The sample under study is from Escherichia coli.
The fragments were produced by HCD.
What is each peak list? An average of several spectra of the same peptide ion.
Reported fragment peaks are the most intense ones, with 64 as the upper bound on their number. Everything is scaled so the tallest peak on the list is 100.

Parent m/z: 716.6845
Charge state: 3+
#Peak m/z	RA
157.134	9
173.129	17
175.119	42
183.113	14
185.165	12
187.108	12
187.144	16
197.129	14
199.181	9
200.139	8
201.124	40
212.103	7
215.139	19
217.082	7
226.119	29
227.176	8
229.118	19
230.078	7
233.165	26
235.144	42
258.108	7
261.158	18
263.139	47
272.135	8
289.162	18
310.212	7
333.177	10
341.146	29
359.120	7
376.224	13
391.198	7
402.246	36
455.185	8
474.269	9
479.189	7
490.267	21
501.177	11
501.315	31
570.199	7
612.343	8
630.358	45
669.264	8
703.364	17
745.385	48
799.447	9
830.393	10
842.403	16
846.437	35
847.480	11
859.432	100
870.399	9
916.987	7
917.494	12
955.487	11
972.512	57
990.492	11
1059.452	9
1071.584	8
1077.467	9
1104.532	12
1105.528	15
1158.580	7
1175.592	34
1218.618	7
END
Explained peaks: y1 +R at 175.119, y2 +N at 289.162, y3 +L at 402.246, y4 +V at 501.315, y5 +E at 630.358, y6 +D at 745.385, y7 +N at 859.432, y8 +I at 972.512, y9 +V at 1071.584, b2 +VY at 263.139, b3 +L at 376.224, b4 +N at 490.267, b9 at 1077.467, y2-NH3 at 272.135, y5-H2O at 612.343, y7-NH3 at 842.403, y8-NH3 at 955.487, b9-H2O at 1059.452, a2 at 235.144, int SV at 187.108, int EV-CO at 201.124, int NP at 212.103, int PQ at 226.119, int EV at 229.118, int ND at 230.078, int PQD at 341.146, int NDE at 359.120, int YLN at 391.198, int NPQD at 455.185, int PQDC(cam) at 501.177
Leading candidate: VYLNPQDC(cam)SVINDEVLNR
Chance of being right: 0.99
PTMs: carbamidomethylation on C8 | Elemental formula: C91H146N26O32S | Calculated mass: 2147.0317 Da